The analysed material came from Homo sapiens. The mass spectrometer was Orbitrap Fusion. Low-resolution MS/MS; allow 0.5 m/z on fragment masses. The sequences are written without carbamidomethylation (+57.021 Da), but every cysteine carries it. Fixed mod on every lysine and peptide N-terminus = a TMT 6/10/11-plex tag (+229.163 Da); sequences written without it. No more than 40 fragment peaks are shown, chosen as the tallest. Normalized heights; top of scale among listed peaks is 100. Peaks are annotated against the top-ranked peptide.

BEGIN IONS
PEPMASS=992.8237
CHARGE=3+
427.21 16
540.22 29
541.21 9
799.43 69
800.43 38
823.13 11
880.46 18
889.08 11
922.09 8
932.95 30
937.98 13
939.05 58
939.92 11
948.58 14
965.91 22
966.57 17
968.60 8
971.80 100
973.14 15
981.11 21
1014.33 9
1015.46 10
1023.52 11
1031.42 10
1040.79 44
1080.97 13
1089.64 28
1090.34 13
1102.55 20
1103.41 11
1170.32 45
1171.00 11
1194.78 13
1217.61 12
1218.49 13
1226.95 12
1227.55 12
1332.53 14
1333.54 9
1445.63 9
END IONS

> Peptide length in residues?
It has 24 residues.

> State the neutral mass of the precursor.
M = (m/z − 1.00728) × 3 = 2975.449 Da.

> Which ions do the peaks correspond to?
427.21 -> b2-H3PO4, 540.22 -> b3-H3PO4, 541.21 -> b3-H3PO4 isotope, 799.43 -> y7, 800.43 -> y7 isotope, 823.13 -> b12++, 880.46 -> b13++, 889.08 -> b14-H3PO4++, 932.95 -> b15-H3PO4++, 937.98 -> b14++, 973.14 -> y17++, 1014.33 -> b7-H2O or y18-H2O++, 1015.46 -> y9, 1040.79 -> b17-H3PO4++, 1089.64 -> b17++, 1102.55 -> y10, 1103.41 -> y10 isotope, 1170.32 -> y21++, 1194.78 -> b19++, 1217.61 -> y11, 1226.95 -> y22++, 1332.53 -> y12, 1333.54 -> y12 isotope, 1445.63 -> y13

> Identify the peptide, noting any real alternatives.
{"QS[Phospho]LPPVTTHNM[Oxidation]IDDSTDPILSTIR": "95%"}

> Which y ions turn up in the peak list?
y7, y9, y10, y11, y12, y13, y17, y21 and y22.

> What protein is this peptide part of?
Glycogen [starch] synthase, liver (GYS2, P54840), residues 438 to 461.

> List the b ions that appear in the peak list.
b12, b13, b14, b17 and b19.